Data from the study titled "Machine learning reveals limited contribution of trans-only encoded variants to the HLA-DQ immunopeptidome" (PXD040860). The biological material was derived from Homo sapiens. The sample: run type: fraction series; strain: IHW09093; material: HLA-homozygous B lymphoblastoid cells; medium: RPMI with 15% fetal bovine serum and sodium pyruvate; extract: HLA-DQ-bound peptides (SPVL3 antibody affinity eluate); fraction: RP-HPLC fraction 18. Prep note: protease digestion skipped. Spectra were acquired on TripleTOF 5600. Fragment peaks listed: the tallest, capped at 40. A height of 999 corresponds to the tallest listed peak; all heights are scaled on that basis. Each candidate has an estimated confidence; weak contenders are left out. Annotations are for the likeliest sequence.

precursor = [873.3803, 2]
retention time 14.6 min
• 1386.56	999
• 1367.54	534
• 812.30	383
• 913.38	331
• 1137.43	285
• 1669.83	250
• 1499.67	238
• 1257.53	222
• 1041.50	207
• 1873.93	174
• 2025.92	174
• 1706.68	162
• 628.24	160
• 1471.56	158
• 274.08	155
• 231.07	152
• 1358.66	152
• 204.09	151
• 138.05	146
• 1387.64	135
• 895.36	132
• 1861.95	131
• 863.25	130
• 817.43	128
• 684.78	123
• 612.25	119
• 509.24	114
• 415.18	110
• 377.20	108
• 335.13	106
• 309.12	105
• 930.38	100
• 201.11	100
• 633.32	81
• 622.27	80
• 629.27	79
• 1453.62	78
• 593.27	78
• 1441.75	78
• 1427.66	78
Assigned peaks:
m/z 812.30: b7
m/z 913.38: b8 +T
m/z 1257.53: b11 +QDT
m/z 629.27: b11(2+)
m/z 1386.56: b12 +E
m/z 1499.67: b13 +L
m/z 895.36: b8-H2O
m/z 684.78: b12-H2O(2+)
Peptide matches:
- (-17.03)-QRDGEDQTQDTELVE (confidence 0.90)
Mods: cyclisation to pyroglutamate on the N-terminus
Formula: C69H108N20O33
Calculated mass: 1744.7388 Da
Observed mass: 1744.746 Da
Order not fixed by the main ion series: Q1-Q7, Q9-T11, V14-E15